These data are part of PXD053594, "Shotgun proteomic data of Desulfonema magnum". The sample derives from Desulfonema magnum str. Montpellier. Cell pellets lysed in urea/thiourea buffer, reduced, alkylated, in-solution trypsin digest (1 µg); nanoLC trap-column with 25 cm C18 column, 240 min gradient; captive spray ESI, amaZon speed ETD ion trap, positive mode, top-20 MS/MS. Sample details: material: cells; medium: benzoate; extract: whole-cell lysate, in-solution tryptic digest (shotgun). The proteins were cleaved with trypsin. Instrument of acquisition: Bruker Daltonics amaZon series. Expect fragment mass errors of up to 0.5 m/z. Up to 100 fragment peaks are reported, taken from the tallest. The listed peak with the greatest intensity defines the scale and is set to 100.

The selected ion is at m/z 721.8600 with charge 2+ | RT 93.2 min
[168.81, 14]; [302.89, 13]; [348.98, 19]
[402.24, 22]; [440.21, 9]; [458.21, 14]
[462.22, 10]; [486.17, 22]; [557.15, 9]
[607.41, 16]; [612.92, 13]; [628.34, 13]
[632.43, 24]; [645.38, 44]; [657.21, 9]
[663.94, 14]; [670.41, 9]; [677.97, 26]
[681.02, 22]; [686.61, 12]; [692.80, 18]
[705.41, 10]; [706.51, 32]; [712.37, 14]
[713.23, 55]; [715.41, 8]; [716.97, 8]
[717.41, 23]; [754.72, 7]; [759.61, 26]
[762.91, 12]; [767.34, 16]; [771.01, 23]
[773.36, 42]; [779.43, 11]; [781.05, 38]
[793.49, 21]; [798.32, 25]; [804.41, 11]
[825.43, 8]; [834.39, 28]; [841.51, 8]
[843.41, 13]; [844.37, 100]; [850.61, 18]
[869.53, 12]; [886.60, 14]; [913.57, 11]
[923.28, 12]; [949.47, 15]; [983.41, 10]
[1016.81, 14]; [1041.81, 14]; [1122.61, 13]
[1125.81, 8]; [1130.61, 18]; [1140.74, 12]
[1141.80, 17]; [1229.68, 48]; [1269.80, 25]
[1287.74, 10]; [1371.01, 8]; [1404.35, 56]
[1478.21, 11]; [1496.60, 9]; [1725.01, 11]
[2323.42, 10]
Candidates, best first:
#1 NVVDEIQDQVQR	firm
Modified residues: none | Formula: C59H99N19O23 | Intensity explained: 26% | Species: Desulfonema magnum | Precursor neutral mass: 1441.705 Da
Interpreted peaks: 402.24 is y3, 645.38 is y5, 773.36 is y6, 886.60 is y7, 1130.61 is y9, 1229.68 is y10, 557.15 is b5, 670.41 is b6, 798.32 is b7, 913.57 is b8, 628.34 is y5-NH3, 869.53 is y7-NH3, 1122.61 is b10-H2O, 713.23 is precursor-H2O++